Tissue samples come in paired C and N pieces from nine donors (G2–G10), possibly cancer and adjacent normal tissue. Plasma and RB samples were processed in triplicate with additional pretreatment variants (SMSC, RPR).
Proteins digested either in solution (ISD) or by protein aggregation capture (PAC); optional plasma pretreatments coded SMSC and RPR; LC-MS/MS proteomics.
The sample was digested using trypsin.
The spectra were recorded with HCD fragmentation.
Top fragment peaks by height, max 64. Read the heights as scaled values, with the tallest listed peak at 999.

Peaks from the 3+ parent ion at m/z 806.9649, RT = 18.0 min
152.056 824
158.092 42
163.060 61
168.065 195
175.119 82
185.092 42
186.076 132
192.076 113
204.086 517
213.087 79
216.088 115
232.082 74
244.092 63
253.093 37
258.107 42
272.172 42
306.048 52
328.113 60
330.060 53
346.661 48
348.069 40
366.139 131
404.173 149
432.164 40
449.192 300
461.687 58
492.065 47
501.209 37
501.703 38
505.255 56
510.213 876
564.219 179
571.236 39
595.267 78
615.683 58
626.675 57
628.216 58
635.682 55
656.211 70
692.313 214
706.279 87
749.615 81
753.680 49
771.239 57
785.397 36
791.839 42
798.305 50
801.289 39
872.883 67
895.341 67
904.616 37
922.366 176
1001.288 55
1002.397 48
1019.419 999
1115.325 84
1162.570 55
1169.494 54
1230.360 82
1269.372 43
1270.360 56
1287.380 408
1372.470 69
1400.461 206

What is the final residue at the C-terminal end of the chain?
R, arginine.

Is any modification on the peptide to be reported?
Yes; carbamidomethylation on C4 and carbamidomethylation on C20.

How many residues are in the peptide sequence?
21 amino acid residues.

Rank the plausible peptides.
GDAC[Carbamidomethyl]DHDDDNDGIPDDKDNC[Carbamidomethyl]R
Certainty: near certain
Competing matches: none close

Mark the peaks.
| m/z | ion |
|---|---|
| 158.09 | y1-NH3 |
| 175.12 | y1 |
| 185.09 | int PD-CO |
| 213.09 | int PD |
| 244.09 | b3 |
| 253.09 | int DH |
| 328.11 | int PDD |
| 346.66 | y5^2 |
| 404.17 | y6^2 |
| 432.16 | y3-NH3 |
| 449.19 | y3 |
| 461.69 | y7^2 |
| 501.21 | y8-H2O^2 |
| 501.70 | y8-NH3^2 |
| 510.21 | y8^2 |
| 564.22 | y4 |
| 571.24 | int PDDKD |
| 595.27 | y10^2 |
| 615.68 | b11^2 |
| 628.22 | a6 |
| 635.68 | b12-NH3^2 |
| 656.21 | b6 |
| 692.31 | y5 |
| 749.62 | y19^3 |
| 771.24 | b7 |
| 801.29 | precursor-NH3^3 |
| 922.37 | y7 |
| 1001.29 | b9 |
| 1002.40 | y8-NH3 |
| 1019.42 | y8 |
| 1115.33 | b10 |
| 1230.36 | b11 |
| 1269.37 | b12-H2O |
| 1270.36 | b12-NH3 |
| 1287.38 | b12 |
| 1372.47 | a13 |
| 1400.46 | b13 |